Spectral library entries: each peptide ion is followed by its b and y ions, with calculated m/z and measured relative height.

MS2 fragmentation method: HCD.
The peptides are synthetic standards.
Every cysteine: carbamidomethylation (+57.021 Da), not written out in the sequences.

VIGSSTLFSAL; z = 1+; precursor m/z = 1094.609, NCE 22
290.171 | 10 = y3
357.213 | 30 = b4
437.239 | 50 = y4
444.245 | 20 = b5
545.293 | 300 = b6
550.324 | 120 = y5
651.371 | 120 = y6
658.377 | 820 = b7
738.403 | 80 = y7
805.445 | 1000 = b8
825.435 | 40 = y8
882.457 | 340 = y9
892.477 | 480 = b9
963.515 | 950 = b10
995.541 | 30 = y10

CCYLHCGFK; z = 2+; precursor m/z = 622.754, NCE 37
147.113 | 380 = y1
294.181 | 180 = y2
321.069 | 670 = b2
324.650 | 50 = y5(2+)
351.203 | 260 = y3
367.641 | 20 = b5(2+)
381.192 | 20 = y6(2+)
484.132 | 460 = b3
511.233 | 1000 = y4
542.739 | 40 = y8(2+)
597.216 | 60 = b4
648.292 | 790 = y5
734.275 | 130 = b5
761.376 | 390 = y6
894.306 | 30 = b6
924.440 | 390 = y7
951.327 | 30 = b7
1084.470 | 120 = y8

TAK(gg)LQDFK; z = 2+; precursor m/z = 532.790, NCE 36
147.113 | 450 = y1
173.092 | 250 = b2
294.181 | 1000 = y2
409.208 | 340 = y3
415.230 | 410 = b3
446.748 | 40 = y6(2+)
482.267 | 50 = y7(2+)
528.314 | 70 = b4
537.267 | 330 = y4
650.351 | 870 = y5
656.373 | 20 = b5
771.400 | 20 = b6
892.489 | 430 = y6
963.526 | 100 = y7

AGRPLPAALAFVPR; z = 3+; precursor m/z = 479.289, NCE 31
175.119 | 60 = y1
259.658 | 20 = y4(2+)
272.172 | 190 = y2
285.167 | 30 = b3
296.682 | 90 = b6(2+)
332.200 | 110 = b7(2+)
367.719 | 270 = b8(2+)
371.240 | 210 = y3
424.261 | 80 = b9(2+)
459.780 | 20 = b10(2+)
495.304 | 160 = b5
518.309 | 830 = y4
589.346 | 870 = y5
663.394 | 330 = b7
702.430 | 190 = y6
734.431 | 1000 = b8
773.467 | 90 = y7
844.504 | 30 = y8
847.515 | 140 = b9
918.552 | 60 = b10